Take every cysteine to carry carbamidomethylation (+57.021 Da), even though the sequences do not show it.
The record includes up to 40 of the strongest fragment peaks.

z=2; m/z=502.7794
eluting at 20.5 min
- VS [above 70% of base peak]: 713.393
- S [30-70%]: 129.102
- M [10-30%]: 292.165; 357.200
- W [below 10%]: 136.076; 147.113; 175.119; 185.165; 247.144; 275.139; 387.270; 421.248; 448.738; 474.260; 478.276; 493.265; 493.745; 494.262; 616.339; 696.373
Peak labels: y1 = 175.119, y3 = 387.270, y5 = 616.339, y6 = 713.393, y6²⁺ = 357.200, y7²⁺ = 421.248, b2 = 292.165, y6-NH3 = 696.373, b2-NH3 = 275.139, prec-NH3²⁺ = 494.262, immonium Y = 136.076
Best hit: YKPNDIVR, very strong
Mods: none
Chemical formula: C45H73N13O13
Calculated monoisotopic mass: 1003.5451 Da
Error: -0.8 ppm
Matched intensity: 71%
Bond coverage: 5 of 7
Neutral mass: 1003.544 Da
Residues whose order the peaks leave open: N4-D5, I6-V7

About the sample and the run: The sample: run type: standard. MS/MS fragmentation: HCD. The peptides are synthetic standards.